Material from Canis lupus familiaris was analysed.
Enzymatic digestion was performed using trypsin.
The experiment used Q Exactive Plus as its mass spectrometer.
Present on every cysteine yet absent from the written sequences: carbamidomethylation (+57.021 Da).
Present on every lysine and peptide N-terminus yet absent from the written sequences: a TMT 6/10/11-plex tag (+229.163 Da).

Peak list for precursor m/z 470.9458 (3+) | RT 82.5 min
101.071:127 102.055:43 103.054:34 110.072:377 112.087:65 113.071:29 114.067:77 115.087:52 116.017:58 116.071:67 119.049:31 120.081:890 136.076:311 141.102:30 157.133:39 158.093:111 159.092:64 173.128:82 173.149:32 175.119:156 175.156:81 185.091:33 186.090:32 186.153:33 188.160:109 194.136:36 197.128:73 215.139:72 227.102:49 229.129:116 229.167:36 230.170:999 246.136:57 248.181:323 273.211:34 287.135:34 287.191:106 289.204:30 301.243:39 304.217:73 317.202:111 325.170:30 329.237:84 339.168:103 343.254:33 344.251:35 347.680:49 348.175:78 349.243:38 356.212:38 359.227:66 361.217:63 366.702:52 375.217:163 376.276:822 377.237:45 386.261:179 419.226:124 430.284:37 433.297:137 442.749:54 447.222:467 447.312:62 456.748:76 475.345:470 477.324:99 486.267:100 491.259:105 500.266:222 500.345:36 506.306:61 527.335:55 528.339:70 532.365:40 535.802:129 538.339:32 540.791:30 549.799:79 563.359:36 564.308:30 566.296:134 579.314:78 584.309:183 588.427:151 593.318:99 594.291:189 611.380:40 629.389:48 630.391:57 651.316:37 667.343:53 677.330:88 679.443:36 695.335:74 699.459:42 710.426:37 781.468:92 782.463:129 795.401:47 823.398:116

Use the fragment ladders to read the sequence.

From precursor m/z 470.9458 and charge 3+, the neutral mass comes to 1409.816 Da.

y series read C-terminus first; origin at water plus a proton (19.018):
y1 376.276: +357.258 = K(+229.16)
y2 475.345: +99.069 = V
y3 588.427: +113.082 = L/I
Difference between MH+ and the last y ion: 822.40 = a gap (residues unknown)

b ions read from the N-terminal end; the starting point is a proton (1.007):
b1 287.191: +286.184 = G with the terminal +229.16
b2 447.222: +160.031 = C(+57.02)
b3 594.291: +147.069 = F
b4 695.335: +101.044 = T
b5 823.398: +128.063 = Q
Between the last b ion and the whole peptide (MH+ - H2O): 569.41 = a gap (residues unknown)

The matching sequence is GCFTQLVK, which has a calculated mass of 1409.811 Da. The mass differences alone cannot distinguish L from I.

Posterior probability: 99%
Labelled peaks: 376.276 y1, 475.345 y2, 588.427 y3, 287.191 b1, 447.222 b2, 594.291 b3, 695.335 b4, 823.398 b5, 699.459 y4-17, 677.330 b4-18, 419.226 a2, 566.296 a3, 667.343 a4, 795.401 a5, 101.071 Imm-Q, 120.081 Imm-F, 230.170 cleaved tag